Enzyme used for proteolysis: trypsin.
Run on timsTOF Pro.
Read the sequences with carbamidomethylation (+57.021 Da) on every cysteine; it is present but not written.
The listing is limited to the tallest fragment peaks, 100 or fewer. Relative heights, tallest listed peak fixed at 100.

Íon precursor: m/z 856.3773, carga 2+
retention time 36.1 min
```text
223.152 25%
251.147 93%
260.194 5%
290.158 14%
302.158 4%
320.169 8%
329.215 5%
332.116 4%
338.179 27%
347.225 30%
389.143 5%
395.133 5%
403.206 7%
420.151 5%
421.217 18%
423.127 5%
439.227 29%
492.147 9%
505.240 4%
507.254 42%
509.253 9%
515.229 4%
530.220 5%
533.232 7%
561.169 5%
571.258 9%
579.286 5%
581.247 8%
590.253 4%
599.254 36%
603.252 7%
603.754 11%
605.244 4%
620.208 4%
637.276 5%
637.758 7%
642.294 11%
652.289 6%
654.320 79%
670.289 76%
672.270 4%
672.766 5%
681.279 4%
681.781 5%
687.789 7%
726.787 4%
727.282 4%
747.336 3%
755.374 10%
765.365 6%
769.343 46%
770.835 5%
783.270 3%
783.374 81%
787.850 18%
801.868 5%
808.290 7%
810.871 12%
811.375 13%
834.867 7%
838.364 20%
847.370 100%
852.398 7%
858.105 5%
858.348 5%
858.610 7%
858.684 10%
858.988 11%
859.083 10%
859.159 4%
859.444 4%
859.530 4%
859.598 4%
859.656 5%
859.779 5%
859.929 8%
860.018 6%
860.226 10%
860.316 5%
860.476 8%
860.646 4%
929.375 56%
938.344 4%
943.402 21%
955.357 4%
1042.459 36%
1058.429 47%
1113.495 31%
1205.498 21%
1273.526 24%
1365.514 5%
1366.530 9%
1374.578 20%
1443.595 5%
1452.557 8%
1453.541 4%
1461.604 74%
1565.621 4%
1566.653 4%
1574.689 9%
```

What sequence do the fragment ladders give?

Precursor m/z 856.3773, charge 2+, neutral mass 1710.740 Da.

y series, reading in from the C-terminus, initial value water plus a proton (19.018):
y2 260.194: +241.176 = possibly K + L/I
y3 347.225: +87.031 = S
y4 507.254: +160.029 = C(+57.02)
y5 654.320: +147.066 = F
y6 769.343: +115.023 = D
y7 929.375: +160.032 = C(+57.02)
y8 1042.459: +113.084 = L/I
y9 1113.495: +71.036 = A
y10 1273.526: +160.031 = C(+57.02)
y11 1374.578: +101.052 = T
y12 1461.604: +87.026 = S
y13 1574.689: +113.085 = L/I
Delta (MH+ - last y): 137.06 = H

Starting from a proton (1.007), the b series reads from the N-terminus:
b2 251.147: +250.140 = possibly H + L/I
b3 338.179: +87.032 = S
b4 439.227: +101.048 = T
b5 599.254: +160.027 = C(+57.02)
b6 670.289: +71.035 = A
b7 783.374: +113.085 = L/I
b8 943.402: +160.028 = C(+57.02)
b9 1058.429: +115.027 = D
b10 1205.498: +147.069 = F
b11 1365.514: +160.016 = C(+57.02)
b12 1452.557: +87.043 = S
Difference between MH+ less water and the last b ion: 241.18 = possibly K + L/I

Combined: HLSTCALCDFCS[241.176 Da]. These steps give only the mass of each gap. Mass does not tell L from I, so L stands for either.

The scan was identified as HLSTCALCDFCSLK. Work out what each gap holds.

Gap 241.176 -> LK (241.179)
Peptide mass: 1710.753 Da (calculated).

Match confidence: 0.99
Peaks accounted for:
| m/z | ion |
|---|---|
| 223.152 | a2+ |
| 251.147 | b2+ |
| 260.194 | y2+ |
| 320.169 | b3-H2O+ |
| 329.215 | y3-H2O+ |
| 338.179 | b3+ |
| 347.225 | y3+ |
| 389.143 | LCD internal |
| 395.133 | FCS internal |
| 420.151 | STCA internal |
| 421.217 | b4-H2O+ |
| 423.127 | CDF internal |
| 439.227 | b4+ |
| 507.254 | y4+ |
| 571.258 | a5+ |
| 581.247 | b5-H2O+ |
| 599.254 | b5+ |
| 603.252 | b10++ |
| 642.294 | a6+ |
| 654.320 | y5+ |
| 670.289 | b6+ |
| 687.789 | y11++ |
| 726.787 | b12++ |
| 727.282 | b12++ isotope |
| 755.374 | a7+ |
| 765.365 | b7-H2O+ |
| 769.343 | y6+ |
| 783.374 | b7+ |
| 787.850 | y13++ |
| 847.370 | parent-H2O++ |
| 929.375 | y7+ |
| 943.402 | b8+ |
| 1042.459 | y8+ |
| 1058.429 | b9+ |
| 1113.495 | y9+ |
| 1205.498 | b10+ |
| 1273.526 | y10+ |
| 1365.514 | b11+ |
| 1374.578 | y11+ |
| 1443.595 | y12-H2O+ |
| 1452.557 | b12+ |
| 1461.604 | y12+ |
| 1574.689 | y13+ |